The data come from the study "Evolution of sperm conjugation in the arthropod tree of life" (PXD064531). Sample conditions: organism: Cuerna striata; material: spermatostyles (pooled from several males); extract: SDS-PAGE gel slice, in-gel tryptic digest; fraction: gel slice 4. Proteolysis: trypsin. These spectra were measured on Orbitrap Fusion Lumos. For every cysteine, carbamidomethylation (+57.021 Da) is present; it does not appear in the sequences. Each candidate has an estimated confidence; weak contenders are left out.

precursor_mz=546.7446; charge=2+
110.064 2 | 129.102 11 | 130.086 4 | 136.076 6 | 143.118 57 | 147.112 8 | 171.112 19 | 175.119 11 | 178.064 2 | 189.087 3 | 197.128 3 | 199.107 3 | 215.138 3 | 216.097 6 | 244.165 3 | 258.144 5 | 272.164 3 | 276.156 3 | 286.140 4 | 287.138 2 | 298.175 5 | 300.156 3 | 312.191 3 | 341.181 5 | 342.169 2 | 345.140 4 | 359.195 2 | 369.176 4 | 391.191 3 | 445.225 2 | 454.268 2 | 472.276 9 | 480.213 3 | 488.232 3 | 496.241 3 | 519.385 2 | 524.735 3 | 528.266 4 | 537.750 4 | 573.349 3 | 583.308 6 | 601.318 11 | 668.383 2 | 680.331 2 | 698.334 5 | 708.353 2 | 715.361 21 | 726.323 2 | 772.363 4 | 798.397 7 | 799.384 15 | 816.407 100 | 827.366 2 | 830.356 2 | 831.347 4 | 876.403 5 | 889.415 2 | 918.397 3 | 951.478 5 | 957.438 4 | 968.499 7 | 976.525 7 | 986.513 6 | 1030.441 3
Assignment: not identified